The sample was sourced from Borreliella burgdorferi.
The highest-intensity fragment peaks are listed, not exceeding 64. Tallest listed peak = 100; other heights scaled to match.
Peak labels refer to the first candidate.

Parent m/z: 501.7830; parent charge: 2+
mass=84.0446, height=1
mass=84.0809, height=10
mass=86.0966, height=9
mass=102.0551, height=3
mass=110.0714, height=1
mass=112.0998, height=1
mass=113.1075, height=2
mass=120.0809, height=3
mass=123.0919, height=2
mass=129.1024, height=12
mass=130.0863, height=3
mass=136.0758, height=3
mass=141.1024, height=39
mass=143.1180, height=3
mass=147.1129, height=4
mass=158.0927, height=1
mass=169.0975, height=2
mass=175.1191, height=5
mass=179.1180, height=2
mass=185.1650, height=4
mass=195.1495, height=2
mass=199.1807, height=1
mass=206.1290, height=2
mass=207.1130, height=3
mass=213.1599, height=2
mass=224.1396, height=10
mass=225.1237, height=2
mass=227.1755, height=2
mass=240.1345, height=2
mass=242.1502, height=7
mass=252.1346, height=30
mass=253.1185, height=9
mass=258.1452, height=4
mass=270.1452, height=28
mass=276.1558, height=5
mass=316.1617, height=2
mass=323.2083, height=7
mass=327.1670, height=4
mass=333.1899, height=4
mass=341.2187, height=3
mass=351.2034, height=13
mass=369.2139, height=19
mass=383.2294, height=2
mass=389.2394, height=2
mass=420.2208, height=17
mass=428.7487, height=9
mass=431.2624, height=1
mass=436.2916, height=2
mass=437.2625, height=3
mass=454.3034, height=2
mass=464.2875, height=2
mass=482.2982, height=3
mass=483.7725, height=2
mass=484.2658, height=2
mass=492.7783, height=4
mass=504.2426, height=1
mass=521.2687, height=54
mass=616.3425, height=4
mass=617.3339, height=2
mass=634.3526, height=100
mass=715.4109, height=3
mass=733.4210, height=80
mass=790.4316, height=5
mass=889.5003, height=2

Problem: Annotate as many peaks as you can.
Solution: 147.1129 (y1), 733.4210 (y6), 270.1452 (b2), 369.2139 (b3), 482.2982 (b4), 129.1024 (y1-H2O), 130.0863 (y1-NH3), 617.3339 (y5-NH3), 252.1346 (b2-H2O), 253.1185 (b2-NH3), 351.2034 (b3-H2O), 464.2875 (b4-H2O), 242.1502 (a2), 341.2187 (a3), 454.3034 (a4), 492.7783 (parent-H2O(2+)), 185.1650 (int VL-CO), 199.1807 (int LL-CO), 213.1599 (int VL), 227.1755 (int LL), 84.0809 (Imm-K-NH3), 86.0966 (Imm-L/I)

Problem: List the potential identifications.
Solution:
1) [+42.0106]-INVLLM[+15.9949]NK (90%)

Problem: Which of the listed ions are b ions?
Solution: b2, b3 and b4.

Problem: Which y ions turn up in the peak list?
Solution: y1 and y6.

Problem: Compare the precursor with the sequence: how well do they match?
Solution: Compared with the calculated m/z (501.7863), the error amounts to -6.5 ppm.

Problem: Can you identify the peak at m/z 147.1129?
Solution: mz=147.1129; ion=y1; description=the last residue (K), charge 1+